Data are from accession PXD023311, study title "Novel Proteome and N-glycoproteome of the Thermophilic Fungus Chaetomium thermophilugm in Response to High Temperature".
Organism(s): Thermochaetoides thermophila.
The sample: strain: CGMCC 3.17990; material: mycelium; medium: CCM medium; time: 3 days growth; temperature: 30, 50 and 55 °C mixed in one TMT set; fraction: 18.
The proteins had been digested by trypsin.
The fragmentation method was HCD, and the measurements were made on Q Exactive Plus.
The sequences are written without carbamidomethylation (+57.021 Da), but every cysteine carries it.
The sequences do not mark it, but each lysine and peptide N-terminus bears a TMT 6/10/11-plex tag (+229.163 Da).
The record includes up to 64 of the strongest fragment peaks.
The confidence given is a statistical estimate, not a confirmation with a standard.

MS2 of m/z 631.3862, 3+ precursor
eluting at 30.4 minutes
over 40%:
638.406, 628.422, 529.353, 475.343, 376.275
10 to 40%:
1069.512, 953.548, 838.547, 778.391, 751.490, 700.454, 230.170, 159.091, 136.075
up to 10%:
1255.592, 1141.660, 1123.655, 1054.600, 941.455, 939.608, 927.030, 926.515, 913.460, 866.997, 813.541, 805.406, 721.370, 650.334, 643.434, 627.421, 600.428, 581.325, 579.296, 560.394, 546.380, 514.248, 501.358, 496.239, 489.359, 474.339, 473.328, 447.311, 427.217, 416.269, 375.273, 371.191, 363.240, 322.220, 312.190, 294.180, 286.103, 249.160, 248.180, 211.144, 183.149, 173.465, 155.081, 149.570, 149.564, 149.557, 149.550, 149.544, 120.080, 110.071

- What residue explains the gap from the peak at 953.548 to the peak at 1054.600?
  Observed 101.052, residue mass 101.048, matched to threonine (T).

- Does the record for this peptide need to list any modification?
  Yes; deamidation on N8.

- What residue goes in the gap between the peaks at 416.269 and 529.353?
  A difference of 113.084 is observed; it matches leucine or isoleucine (L/I), residue mass 113.084.

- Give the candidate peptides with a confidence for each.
  * SVLVPLTN(deam)SLYVK [confident]

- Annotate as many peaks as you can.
  376.275 → y1 +K
475.343 → y2 +V
638.406 → y3 +Y
751.490 → y4 +L
953.548 → y6 +N(deam)S
1054.600 → y7 +T
416.269 → b2 +SV
529.353 → b3 +L
628.422 → b4 +V
939.608 → b7 +PLT
1141.660 → b9 +N(deam)S
1123.655 → b9-H2O
501.358 → a3
600.428 → a4
183.149 → int. PL-CO
211.144 → int. PL
294.180 → int. PLT-H2O
312.190 → int. PLT
427.217 → int. PLTN(deam)
514.248 → int. PLTN(deam)S
136.075 → Imm-Y
230.170 → intact tag

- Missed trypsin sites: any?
  The peptide contains none.

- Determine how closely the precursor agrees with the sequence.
  Calc. m/z 631.3885, error -3.6 ppm.

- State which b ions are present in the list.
  b2, b3, b4, b7 and b9.